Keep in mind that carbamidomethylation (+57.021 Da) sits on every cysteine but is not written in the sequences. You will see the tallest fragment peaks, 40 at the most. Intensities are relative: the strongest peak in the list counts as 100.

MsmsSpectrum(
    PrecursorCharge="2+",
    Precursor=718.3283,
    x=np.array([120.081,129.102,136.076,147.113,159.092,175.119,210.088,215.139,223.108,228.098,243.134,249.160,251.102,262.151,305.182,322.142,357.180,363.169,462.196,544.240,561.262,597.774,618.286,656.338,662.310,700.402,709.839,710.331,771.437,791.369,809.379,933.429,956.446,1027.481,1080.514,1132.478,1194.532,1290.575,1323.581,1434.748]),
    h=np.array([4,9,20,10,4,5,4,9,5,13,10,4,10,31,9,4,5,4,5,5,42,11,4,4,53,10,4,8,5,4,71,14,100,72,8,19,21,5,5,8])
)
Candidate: GTSYAFFTPSN[+0.9840]SR
How sure: 0.95
PTMs: deamidation on N11; Chemical formula: C64H90N16O22; Monoisotopic mass: 1434.6416 Da; Mass error: +0.3 ppm; Explained intensity: 70%; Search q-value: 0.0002; Order not fixed by the main ion series: G1-Y4, P9-N11
Explained peaks: 120.081 is imm. F, 136.076 is imm. Y, 175.119 is y1, 223.108 is internal-SY-CO, 228.098 is b3-H2O, 251.102 is internal-SY, 262.151 is y2, 322.142 is internal-SYA, 462.196 is b5-H2O, 544.240 is y5-NH3, 561.262 is y5, 662.310 is y6, 791.369 is y7-H2O, 809.379 is y7, 956.446 is y8, 1027.481 is y9

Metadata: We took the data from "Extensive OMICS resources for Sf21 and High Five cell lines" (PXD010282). Species in the dataset: Spodoptera frugiperda and Trichoplusia ni. Experimental condition: strain: High Five; material: cells; extract: tryptic peptides, high pH reversed-phase prefractionated; method: MaxQuant Andromeda peak list, HCD FTMS. The digest was prepared with trypsin. Fragment peaks have been charge-reduced to 1+ wherever their charge could be determined.